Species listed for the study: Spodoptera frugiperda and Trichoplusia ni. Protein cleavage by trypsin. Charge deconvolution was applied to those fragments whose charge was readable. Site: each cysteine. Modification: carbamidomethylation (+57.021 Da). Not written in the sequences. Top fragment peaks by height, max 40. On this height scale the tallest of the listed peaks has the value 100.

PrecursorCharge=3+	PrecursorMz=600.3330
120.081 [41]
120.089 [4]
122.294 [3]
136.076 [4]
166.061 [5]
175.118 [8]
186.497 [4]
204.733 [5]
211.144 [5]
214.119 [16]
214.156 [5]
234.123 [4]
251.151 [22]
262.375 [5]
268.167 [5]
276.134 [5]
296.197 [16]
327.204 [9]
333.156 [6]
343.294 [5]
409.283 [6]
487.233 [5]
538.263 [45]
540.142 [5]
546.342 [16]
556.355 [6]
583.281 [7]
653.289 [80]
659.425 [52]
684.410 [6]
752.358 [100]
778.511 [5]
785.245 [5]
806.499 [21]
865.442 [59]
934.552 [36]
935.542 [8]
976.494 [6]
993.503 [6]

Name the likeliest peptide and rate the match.
IHPVVLFQIVDAYER, probability 99%

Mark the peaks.
| m/z | ion |
|---|---|
| 120.08 | imm(F) |
| 136.08 | imm(Y) |
| 175.12 | y1 |
| 251.15 | b2 |
| 276.13 | int FQ |
| 296.20 | int PVV |
| 409.28 | int PVVL |
| 538.26 | y4 |
| 546.34 | b5 |
| 653.29 | y5 |
| 659.43 | b6 |
| 684.41 | int PVVLFQ |
| 752.36 | y6 |
| 806.50 | b7 |
| 865.44 | y7 |
| 934.55 | b8 |
| 993.50 | y8 |